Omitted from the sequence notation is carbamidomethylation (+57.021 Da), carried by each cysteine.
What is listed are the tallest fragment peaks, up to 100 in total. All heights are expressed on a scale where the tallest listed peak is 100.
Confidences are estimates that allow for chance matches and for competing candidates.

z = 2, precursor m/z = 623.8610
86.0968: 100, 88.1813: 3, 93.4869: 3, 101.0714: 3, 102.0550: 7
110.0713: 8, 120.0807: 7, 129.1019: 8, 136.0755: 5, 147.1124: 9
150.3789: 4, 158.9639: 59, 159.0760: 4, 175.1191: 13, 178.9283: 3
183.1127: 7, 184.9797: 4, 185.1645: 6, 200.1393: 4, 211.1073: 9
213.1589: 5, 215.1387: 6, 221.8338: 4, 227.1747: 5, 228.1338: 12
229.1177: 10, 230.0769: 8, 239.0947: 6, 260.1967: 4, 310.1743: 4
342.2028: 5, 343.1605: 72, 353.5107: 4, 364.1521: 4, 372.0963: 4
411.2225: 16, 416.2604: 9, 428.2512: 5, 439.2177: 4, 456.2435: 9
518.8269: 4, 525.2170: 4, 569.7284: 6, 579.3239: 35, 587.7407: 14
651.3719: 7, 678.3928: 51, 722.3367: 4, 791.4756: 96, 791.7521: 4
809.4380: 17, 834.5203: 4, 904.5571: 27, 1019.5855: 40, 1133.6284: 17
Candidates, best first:
- INDILVYLQR [0.99]
Modifications: none | Calculated monoisotopic mass: 1245.7081 Da | Explained intensity: 70% | Cleavages seen: 8 of 9 | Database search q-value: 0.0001 | From protein: 2-alkenal reductase (NCAV_1083, A0A2K5ARH5) | Organism: Candidatus Nitrosocaldus | Observed mass: 1245.707 Da | Order taken from the database: L8-Q9
Ion assignments: 86.0968 [immonium L/I]; 101.0714 [immonium Q]; 136.0755 [immonium Y]; 175.1191 [y1]; 185.1645 [internal LV-CO]; 200.1393 [a2]; 211.1073 [b2-NH3]; 213.1589 [internal LV]; 227.1747 [internal IL]; 228.1338 [b2]; 229.1177 [internal DI]; 230.0769 [internal ND]; 342.2028 [internal DIL]; 343.1605 [b3]; 416.2604 [y3]; 428.2512 [a4]; 439.2177 [b4-NH3]; 456.2435 [b4]; 579.3239 [y4]; 651.3719 [b6-NH3]; 678.3928 [y5]; 791.4756 [y6]; 904.5571 [y7]; 1019.5855 [y8]; 1133.6284 [y9]

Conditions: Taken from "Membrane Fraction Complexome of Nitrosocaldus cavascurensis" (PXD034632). Organism of origin: Candidatus Nitrosocaldus cavascurensis. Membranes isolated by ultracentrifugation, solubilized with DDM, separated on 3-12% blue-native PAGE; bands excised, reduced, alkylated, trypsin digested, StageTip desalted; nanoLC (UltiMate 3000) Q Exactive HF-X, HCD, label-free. Recorded for this sample: material: cell membrane fraction; medium: freshwater medium with 1 mM ammonium chloride and 1 mM pyruvate; setting: bioreactor batch culture at 68 °C, pH 7.0; extract: n-dodecyl-beta-D-maltoside solubilized membrane proteins, blue-native PAGE gel bands. The peptides result from digestion with trypsin. Fragment peaks have been charge-reduced to 1+ wherever their charge could be determined.